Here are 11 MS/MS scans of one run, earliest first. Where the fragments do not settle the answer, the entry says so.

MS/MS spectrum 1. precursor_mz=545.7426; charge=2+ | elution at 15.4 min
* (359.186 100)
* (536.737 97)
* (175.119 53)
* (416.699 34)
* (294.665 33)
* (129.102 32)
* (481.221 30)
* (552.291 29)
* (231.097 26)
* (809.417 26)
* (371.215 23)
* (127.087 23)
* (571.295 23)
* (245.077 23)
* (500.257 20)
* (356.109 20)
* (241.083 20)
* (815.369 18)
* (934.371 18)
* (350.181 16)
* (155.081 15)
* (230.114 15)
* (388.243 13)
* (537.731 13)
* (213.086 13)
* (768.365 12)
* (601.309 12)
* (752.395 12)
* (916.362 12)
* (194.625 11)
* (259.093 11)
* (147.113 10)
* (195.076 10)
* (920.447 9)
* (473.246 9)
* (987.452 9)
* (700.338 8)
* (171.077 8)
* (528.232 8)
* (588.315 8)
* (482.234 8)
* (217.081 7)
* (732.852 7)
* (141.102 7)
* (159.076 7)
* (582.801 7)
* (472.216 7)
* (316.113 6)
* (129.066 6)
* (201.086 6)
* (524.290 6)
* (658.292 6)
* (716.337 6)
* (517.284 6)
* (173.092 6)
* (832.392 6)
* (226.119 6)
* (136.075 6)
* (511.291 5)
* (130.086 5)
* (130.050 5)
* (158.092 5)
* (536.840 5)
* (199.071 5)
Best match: EEDEAEGRR, 99%
Molecular formula: C41H67N15O20
Assigned peaks: [(359.186, "y6++"), (536.737, "precursor-H2O++"), (175.119, "y1"), (416.699, "y7++"), (294.665, "y5++"), (481.221, "y8++"), (231.097, "a2"), (371.215, "y3-NH3"), (571.295, "y5-NH3"), (245.077, "ED internal"), (500.257, "y4-NH3"), (356.109, "b3-H2O"), (241.083, "b2-H2O"), (815.369, "y7-NH3"), (350.181, "y6-H2O++"), (388.243, "y3"), (916.362, "b8"), (259.093, "b2"), (700.338, "y6-NH3"), (588.315, "y5"), (217.081, "ED-CO internal"), (472.216, "y8-H2O++"), (316.113, "DEA internal"), (201.086, "EA internal"), (517.284, "y4"), (173.092, "EA-CO internal"), (832.392, "y7"), (158.092, "y1-NH3")]

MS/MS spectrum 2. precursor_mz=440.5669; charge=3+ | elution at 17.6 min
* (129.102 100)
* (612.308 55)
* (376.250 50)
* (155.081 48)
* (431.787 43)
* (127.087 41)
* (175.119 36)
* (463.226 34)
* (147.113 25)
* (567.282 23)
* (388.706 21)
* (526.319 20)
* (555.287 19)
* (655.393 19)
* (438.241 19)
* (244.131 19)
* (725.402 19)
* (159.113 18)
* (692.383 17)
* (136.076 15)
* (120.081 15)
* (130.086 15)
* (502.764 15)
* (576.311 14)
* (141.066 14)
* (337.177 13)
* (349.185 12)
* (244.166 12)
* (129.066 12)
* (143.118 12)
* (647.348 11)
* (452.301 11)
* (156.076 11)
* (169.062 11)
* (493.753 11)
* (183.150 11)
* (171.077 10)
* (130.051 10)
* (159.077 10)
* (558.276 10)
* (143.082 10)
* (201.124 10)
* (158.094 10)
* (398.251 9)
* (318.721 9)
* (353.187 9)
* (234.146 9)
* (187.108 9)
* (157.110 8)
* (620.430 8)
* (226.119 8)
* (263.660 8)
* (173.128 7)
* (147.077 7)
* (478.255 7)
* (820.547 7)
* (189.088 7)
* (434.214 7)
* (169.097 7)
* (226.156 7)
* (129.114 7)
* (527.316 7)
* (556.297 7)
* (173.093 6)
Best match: RLQQM[+15.9949]ALNSSR, 95%
Molecular formula: C52H94N20O18S
Assigned peaks: [(127.087, "b2-NH3++"), (175.119, "y1"), (463.226, "y4"), (576.311, "y5"), (337.177, "b5++"), (349.185, "y3"), (647.348, "y6"), (158.094, "y1-NH3"), (398.251, "b3"), (157.110, "y1-H2O"), (263.660, "b4++"), (129.114, "a1")]

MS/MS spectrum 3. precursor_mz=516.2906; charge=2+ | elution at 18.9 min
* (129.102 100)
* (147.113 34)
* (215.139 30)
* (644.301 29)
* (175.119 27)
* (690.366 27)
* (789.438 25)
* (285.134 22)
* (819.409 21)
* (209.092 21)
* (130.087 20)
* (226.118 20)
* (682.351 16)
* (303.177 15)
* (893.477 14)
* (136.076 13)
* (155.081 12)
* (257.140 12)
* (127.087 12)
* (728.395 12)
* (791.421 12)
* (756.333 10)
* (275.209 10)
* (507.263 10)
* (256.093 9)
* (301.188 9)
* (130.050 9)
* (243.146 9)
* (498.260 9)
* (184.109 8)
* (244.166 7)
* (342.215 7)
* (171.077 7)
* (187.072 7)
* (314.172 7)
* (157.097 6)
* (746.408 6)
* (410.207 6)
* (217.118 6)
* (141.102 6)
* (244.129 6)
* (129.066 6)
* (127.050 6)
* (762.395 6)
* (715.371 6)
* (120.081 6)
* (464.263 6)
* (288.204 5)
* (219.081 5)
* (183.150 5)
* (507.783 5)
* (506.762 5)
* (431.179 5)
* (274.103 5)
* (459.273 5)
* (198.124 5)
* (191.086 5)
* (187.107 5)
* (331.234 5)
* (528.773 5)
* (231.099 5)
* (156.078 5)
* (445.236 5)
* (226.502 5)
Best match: NKVTEEALK, 85%
Molecular formula: C44H78N12O16
Assigned peaks: [(129.102, "y1-H2O"), (147.113, "y1"), (690.366, "y6"), (789.438, "y7"), (130.087, "y1-NH3"), (226.118, "b2-NH3"), (243.146, "b2"), (342.215, "b3"), (314.172, "EAL internal"), (507.783, "precursor-NH3++"), (431.179, "TEEA internal"), (459.273, "y8++"), (331.234, "y3")]

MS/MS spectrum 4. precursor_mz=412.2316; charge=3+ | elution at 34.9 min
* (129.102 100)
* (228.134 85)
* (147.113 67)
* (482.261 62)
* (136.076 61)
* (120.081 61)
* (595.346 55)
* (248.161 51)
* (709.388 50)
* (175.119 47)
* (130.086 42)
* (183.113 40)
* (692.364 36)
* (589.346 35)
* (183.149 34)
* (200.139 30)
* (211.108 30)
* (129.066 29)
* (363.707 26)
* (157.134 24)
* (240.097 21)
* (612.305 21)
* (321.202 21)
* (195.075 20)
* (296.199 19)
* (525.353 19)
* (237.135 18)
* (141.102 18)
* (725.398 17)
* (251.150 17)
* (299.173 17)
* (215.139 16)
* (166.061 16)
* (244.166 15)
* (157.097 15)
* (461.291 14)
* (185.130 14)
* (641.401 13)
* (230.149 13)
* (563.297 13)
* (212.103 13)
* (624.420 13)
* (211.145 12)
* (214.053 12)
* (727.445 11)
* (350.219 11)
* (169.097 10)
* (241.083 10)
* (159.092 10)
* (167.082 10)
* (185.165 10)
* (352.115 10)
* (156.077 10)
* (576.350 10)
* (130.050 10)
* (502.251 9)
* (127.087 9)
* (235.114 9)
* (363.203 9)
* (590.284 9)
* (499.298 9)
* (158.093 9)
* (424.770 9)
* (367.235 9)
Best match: [-17.0265]-QQEEIVHIKK, 55%
Assigned peaks: [(129.102, "y1-H2O"), (147.113, "y1"), (130.086, "y1-NH3"), (240.097, "b2"), (525.353, "y4"), (212.103, "a2"), (624.420, "y5"), (352.115, "b3-NH3"), (424.770, "y7-H2O++")]

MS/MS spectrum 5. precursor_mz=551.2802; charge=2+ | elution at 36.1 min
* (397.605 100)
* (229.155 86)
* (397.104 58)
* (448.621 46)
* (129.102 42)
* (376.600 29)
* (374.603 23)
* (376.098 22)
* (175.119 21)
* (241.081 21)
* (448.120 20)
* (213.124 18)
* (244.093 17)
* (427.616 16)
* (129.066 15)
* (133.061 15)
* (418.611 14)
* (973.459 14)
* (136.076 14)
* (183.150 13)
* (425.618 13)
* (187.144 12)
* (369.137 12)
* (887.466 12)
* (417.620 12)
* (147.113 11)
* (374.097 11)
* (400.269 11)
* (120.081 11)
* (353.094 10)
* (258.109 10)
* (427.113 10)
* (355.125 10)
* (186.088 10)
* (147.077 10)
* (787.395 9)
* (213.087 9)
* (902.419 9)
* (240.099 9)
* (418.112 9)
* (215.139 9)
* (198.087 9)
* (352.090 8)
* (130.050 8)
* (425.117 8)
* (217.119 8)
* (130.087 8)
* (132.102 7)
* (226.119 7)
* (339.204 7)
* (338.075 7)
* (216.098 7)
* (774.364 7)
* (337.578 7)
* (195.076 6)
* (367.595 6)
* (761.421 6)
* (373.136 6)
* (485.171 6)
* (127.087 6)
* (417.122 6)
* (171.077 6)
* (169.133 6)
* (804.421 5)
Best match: KAQTYFGMR, 85%
Molecular formula: C49H76N14O13S
Assigned peaks: [(175.119, "y1"), (973.459, "y8"), (136.076, "imm Y"), (120.081, "imm F"), (902.419, "y7"), (774.364, "y6")]

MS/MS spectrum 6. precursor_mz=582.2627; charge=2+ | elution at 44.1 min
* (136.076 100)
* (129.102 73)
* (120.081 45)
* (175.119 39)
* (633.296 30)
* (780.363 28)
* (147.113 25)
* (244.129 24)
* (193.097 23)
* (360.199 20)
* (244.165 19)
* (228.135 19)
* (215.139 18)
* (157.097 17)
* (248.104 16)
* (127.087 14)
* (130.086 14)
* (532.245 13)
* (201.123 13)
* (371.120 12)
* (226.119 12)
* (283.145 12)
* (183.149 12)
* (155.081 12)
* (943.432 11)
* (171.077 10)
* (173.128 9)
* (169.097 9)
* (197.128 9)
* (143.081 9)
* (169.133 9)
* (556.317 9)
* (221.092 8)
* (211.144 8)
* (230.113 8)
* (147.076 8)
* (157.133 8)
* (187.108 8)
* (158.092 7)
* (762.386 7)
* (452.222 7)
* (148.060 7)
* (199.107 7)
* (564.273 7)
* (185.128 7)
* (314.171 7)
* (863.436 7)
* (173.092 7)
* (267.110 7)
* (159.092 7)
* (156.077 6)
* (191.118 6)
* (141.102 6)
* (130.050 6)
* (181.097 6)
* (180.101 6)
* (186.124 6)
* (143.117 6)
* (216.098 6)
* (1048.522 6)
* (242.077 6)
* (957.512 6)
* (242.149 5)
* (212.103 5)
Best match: GYYFTGDGAGR, 85%
Molecular formula: C52H70N14O17
Assigned peaks: [(136.076, "imm Y"), (120.081, "imm F"), (175.119, "y1"), (633.296, "y7"), (780.363, "y8"), (193.097, "a2"), (360.199, "y4"), (532.245, "y6"), (943.432, "y9"), (221.092, "b2"), (158.092, "y1-NH3")]

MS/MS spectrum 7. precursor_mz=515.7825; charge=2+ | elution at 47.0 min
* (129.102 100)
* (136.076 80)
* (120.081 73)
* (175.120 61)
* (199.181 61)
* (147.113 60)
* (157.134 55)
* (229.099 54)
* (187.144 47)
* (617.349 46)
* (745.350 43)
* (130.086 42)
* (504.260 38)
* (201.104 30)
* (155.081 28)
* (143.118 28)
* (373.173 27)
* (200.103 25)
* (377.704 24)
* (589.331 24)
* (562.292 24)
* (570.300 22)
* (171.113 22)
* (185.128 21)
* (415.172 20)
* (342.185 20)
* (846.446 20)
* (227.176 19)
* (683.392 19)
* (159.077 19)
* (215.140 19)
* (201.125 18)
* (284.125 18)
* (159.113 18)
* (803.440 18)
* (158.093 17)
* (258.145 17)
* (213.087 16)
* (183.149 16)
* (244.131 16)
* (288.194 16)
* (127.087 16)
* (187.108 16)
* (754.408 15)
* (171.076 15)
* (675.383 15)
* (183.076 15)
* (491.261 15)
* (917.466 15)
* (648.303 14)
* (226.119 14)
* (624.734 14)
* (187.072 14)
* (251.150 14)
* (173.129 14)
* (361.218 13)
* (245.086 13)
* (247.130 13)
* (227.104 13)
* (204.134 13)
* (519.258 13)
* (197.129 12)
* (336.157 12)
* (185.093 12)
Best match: LNDVLDVSR, 65%
Assigned peaks: [(175.120, "y1"), (589.331, "y5"), (803.440, "y7"), (158.093, "y1-NH3"), (917.466, "y8"), (361.218, "y3")]

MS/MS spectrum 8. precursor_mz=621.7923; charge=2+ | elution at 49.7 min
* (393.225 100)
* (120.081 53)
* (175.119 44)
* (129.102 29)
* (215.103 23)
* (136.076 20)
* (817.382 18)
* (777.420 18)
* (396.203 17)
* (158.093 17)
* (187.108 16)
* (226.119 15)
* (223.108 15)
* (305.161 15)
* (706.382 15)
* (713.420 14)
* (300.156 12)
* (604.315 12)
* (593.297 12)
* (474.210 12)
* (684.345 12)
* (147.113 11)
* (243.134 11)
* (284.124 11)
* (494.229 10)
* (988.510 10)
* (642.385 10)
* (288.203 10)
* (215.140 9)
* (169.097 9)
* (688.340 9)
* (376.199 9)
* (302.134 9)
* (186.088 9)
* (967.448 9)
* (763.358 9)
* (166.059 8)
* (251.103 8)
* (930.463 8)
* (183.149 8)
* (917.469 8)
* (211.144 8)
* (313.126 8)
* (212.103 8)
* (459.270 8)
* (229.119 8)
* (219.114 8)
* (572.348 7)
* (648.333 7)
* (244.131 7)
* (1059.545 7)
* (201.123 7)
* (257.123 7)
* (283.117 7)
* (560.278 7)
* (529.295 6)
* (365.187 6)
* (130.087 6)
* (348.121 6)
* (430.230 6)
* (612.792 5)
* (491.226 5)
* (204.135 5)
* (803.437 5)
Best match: GAFGFDGSSNVGK, 90%
Molecular formula: C54H79N15O19
Assigned peaks: [(120.081, "imm F"), (129.102, "y1-H2O"), (187.108, "y2-NH3"), (147.113, "y1"), (967.448, "y10"), (763.358, "y8"), (648.333, "y7"), (130.087, "y1-NH3"), (612.792, "precursor-H2O++"), (204.135, "y2")]

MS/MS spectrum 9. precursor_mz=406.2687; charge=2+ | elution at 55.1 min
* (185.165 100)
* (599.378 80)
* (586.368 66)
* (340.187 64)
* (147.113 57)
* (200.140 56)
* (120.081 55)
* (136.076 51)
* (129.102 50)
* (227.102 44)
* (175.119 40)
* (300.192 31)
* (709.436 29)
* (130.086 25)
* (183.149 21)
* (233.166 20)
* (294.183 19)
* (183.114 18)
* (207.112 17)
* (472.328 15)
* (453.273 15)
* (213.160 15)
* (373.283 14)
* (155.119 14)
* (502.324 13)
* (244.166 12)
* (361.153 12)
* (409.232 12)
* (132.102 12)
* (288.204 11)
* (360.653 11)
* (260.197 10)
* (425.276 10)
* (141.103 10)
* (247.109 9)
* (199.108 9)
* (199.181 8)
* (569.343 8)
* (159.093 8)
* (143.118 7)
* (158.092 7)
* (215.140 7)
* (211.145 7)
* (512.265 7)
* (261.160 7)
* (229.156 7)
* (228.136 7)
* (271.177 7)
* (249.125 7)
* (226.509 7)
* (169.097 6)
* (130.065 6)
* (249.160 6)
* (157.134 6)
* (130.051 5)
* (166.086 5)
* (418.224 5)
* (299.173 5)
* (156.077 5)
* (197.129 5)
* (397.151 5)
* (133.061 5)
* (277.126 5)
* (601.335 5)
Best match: VLPELLK, 80%
Assigned peaks: [(185.165, "a2"), (599.378, "y5"), (340.187, "LPE internal"), (147.113, "y1"), (129.102, "y1-H2O"), (300.192, "y5++"), (130.086, "y1-NH3"), (453.273, "LPEL internal"), (213.160, "b2"), (373.283, "y3"), (502.324, "y4"), (260.197, "y2")]

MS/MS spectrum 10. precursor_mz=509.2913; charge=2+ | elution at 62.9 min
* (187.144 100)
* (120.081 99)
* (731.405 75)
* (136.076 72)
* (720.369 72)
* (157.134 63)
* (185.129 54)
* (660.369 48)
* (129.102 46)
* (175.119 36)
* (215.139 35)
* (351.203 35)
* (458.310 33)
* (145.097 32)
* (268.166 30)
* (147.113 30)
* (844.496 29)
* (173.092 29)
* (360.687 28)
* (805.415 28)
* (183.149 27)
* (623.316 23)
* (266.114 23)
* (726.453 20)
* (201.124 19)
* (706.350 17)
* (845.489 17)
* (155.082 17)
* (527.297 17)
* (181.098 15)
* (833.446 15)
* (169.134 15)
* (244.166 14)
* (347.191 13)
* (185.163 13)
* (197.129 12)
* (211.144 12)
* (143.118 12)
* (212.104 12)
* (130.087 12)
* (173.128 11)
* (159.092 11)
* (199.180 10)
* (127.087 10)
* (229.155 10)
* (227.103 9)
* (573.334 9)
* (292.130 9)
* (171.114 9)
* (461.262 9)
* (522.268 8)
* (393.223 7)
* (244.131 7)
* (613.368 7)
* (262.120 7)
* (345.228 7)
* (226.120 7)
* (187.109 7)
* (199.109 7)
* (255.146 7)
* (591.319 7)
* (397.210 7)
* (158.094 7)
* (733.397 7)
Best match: AILPTEFAR, 95%
Molecular formula: C47H76N12O13
Assigned peaks: [(120.081, "imm F"), (720.369, "y6"), (157.134, "a2"), (185.129, "b2"), (175.119, "y1"), (360.687, "y6++"), (623.316, "y5"), (833.446, "y7"), (522.268, "y4"), (393.223, "y3"), (158.094, "y1-NH3")]

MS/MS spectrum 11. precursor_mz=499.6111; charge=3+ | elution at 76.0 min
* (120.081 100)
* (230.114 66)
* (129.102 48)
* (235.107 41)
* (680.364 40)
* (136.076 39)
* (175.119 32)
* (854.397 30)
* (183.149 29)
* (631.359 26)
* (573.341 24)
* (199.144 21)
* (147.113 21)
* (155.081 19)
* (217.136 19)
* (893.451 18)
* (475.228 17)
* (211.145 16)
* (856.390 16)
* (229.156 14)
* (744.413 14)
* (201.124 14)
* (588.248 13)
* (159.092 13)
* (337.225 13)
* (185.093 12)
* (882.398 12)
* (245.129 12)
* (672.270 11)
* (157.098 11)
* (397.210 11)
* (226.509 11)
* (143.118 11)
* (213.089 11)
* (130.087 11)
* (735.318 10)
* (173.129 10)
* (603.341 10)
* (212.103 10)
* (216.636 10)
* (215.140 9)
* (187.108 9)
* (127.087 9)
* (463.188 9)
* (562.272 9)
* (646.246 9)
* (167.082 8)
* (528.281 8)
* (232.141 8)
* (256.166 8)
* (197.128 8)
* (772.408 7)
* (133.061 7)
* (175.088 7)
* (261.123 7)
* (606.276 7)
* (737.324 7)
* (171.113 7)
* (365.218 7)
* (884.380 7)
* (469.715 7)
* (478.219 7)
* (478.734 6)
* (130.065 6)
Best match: KFSPIPFPSVSYK, 60%
Assigned peaks: [(120.081, "imm F"), (129.102, "y1-H2O"), (680.364, "y6"), (136.076, "imm Y"), (573.341, "b5"), (147.113, "y1"), (397.210, "y3"), (130.087, "y1-NH3"), (528.281, "PFPSV internal")]

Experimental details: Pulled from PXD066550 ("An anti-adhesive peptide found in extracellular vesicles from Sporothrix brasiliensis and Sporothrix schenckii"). Organism(s): Sporothrix sp. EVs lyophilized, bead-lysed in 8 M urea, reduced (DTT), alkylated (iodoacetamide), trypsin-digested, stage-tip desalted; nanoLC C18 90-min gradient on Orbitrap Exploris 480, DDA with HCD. Protease: trypsin. How were the spectra acquired? On Orbitrap Exploris 480, using HCD.